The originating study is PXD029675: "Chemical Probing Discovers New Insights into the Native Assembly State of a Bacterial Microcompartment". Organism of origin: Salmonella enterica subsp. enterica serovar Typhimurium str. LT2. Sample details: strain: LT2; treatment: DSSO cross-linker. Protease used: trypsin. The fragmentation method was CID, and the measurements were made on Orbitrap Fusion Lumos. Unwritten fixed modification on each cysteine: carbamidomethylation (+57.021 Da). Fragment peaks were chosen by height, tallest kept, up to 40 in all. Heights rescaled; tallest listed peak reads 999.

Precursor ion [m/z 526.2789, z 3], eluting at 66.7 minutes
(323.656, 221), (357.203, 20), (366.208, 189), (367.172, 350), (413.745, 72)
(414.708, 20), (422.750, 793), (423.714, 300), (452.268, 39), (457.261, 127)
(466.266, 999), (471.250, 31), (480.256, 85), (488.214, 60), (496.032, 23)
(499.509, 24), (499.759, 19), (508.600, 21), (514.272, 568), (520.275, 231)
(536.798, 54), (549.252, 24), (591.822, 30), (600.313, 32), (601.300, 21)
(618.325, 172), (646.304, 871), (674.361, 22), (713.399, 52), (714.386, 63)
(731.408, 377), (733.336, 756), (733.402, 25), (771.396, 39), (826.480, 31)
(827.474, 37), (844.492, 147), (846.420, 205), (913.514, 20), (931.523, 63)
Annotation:
ion	m/z
y6(2+)	323.66
y7(2+)	367.17
y8-H2O(2+)	414.71
y8(2+)	423.71
y9-H2O(2+)	471.25
y9(2+)	480.26
b5-NH3	488.21
precursor-H2O(3+)	520.28
y10(2+)	536.80
y5	549.25
y12-H2O(2+)	591.82
b6-H2O	600.31
b6-NH3	601.30
b6	618.33
y6	646.30
y13(2+)	674.36
b7-H2O	713.40
b7-NH3	714.39
b7	731.41
y7	733.34
b8-H2O	826.48
b8	844.49
y8	846.42
b9-H2O	913.51
b9	931.52
Peptide matches:
  QTFGALLLSPADTDK: 99%
Modifications: none; Monoisotopic mass: 1575.8144 Da; Precursor error: +0.3 ppm; Cleavages seen: 7 of 14; Residues the ladder does not order: Q1-T2, F3-A5, A11-K15